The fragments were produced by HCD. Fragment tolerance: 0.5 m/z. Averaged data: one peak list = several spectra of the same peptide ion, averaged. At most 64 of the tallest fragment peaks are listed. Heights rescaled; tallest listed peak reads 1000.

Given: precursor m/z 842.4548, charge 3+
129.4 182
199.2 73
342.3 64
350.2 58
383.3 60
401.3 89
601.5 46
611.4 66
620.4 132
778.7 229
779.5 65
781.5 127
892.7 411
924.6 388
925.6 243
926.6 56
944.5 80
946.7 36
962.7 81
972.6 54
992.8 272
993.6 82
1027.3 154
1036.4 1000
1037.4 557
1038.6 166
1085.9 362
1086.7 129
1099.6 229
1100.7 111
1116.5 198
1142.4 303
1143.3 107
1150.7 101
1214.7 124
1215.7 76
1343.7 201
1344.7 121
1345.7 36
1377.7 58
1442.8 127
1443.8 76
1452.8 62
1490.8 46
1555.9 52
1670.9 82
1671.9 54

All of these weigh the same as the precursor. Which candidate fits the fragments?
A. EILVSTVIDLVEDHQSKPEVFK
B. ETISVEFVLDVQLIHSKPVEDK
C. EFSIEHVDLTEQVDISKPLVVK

Candidate A.

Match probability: 0.99
Fragment matches: {"y_5-H2O": 601.5, "y_13++": 778.7, "y_15++": 892.7, "y_8-H2O": 944.5, "y_8": 962.7, "y_17++": 992.8, "y_18-H2O++": 1027.3, "y_18++": 1036.4, "y_19++": 1085.9, "y_9": 1099.6, "y_9 isotope": 1100.7, "b_20++": 1116.5, "y_20++": 1142.4, "y_10": 1214.7, "y_10 isotope": 1215.7, "y_11": 1343.7, "y_11 isotope": 1344.7, "y_12": 1442.8, "y_12 isotope": 1443.8, "y_13": 1555.9, "y_14": 1670.9, "y_14 isotope": 1671.9}